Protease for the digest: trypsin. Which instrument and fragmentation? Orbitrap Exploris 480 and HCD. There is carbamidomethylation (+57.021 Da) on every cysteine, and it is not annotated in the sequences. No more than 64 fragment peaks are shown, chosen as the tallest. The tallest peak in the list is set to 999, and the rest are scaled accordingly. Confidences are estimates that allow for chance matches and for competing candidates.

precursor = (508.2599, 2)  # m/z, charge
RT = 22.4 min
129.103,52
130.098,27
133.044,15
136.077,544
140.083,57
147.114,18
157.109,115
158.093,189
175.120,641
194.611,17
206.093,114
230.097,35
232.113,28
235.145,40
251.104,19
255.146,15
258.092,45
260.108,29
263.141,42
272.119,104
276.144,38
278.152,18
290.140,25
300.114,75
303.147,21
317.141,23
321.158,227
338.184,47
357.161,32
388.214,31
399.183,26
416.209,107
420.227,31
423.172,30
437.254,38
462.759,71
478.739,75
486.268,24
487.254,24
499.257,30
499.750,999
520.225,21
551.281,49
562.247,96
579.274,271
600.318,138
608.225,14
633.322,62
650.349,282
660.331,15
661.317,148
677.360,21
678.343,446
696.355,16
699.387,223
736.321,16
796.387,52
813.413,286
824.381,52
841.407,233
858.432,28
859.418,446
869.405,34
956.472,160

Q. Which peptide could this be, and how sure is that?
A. RCVYVYR [very high, 99%]

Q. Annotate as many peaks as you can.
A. Imm-C(cam) (133.044); Imm-Y (136.077); y1-H2O (157.109); y1-NH3 (158.093); y1 (175.120); internal-CV-CO (232.113); internal-VY-CO (235.145); internal-CV (260.108); internal-VY (263.141); b4^2 (290.140); b2-NH3 (300.114); b2 (317.141); y2-NH3 (321.158); y2 (338.184); a3 (388.214); b3-NH3 (399.183); b3 (416.209); y3-NH3 (420.227); internal-CVY (423.172); y3 (437.254); prec-H2O^2 (499.257); prec-NH3^2 (499.750); a4 (551.281); b4-NH3 (562.247); b4 (579.274); y4 (600.318); a5 (650.349); b5-H2O (660.331); b5-NH3 (661.317); b5 (678.343); y5 (699.387); a6 (813.413); b6-NH3 (824.381); b6 (841.407); y6 (859.418)

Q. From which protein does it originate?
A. Large ribosomal subunit protein eL33 (LOC113493012, A0A7E5VE68), residues 92 to 98.

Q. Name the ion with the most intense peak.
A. The signal at m/z 499.750 is annotated prec-NH3^2: the whole peptide after loss of ammonia.

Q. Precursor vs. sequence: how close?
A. The deviation from the calculated m/z of 508.2607 is -1.6 ppm.